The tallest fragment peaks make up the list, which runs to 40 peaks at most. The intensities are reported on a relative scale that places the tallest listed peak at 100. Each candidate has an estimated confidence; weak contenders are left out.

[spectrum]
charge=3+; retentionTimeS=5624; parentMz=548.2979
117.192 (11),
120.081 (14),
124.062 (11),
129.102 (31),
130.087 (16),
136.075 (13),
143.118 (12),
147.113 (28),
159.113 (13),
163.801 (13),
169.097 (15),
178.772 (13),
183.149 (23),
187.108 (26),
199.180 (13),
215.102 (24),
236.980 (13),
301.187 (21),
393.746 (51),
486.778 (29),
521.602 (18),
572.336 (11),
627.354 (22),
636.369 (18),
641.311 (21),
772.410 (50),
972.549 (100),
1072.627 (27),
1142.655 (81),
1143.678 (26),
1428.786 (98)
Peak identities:
* 972.55 = y9
* 1428.79 = y14
* 1142.66 = y11
* 393.75 = y7^2
* 772.41 = y15^2
* 129.10 = y1-H2O
* 486.78 = y9^2
* 147.11 = y1
* 187.11 = a2
* 215.10 = b2
* 130.09 = y1-NH3
Leading candidate: VDGTQAVADVRAALEK, 0.90
Mods: none | Molecular formula: C69H119N21O25 | Monoisotopic mass: 1641.8686 Da | Intensity explained: 62% | Observed mass: 1641.872 Da

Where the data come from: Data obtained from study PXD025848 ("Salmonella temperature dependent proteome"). Organism of origin: Salmonella enterica subsp. enterica serovar Typhimurium str. 14028S. Experimental condition: strain: 14028s (NCTC 12023); genotype: wild type; material: whole cell lysate; treatment: growth temperature 20 °C; medium: LB medium. The peptides come from proteins digested with trypsin. Acquisition instrument: Q Exactive.